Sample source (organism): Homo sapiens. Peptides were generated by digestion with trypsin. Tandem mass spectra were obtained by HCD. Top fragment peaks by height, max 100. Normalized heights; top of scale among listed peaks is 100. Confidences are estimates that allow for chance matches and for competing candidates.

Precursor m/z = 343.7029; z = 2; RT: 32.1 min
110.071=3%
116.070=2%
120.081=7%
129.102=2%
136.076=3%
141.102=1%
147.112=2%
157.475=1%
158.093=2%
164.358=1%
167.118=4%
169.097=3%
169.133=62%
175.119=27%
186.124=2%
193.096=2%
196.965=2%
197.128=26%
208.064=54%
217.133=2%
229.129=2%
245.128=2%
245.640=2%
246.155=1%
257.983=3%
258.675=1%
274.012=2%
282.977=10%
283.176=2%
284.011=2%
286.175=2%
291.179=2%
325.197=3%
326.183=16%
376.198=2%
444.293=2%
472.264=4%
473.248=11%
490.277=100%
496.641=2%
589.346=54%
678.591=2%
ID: PVFPAR
Estimated probability: 85%
Other contenders: none close
Modified residues: none
Chemical formula: C33H51N9O7
Theoretical neutral mass: 685.3911 Da
Precursor error: +0.1 ppm
Explained intensity: 75%
Bonds covered: 4 of 5
Protein's organism: Homo sapiens
Matched peaks: imm(F) at 120.081; int(PA-28) at 141.102; y(1)-17 at 158.093; int(PA) at 169.097; a(2) at 169.133; y(1) at 175.119; b(2) at 197.128; int(FP-28) at 217.133; y(2)-17 at 229.129; int(FP) at 245.128; y(4)(2+) at 245.640; y(2) at 246.155; y(3)-18 at 325.197; b(3)-18 at 326.183; y(4)-18 at 472.264; y(4)-17 at 473.248; y(4) at 490.277; y(5) at 589.346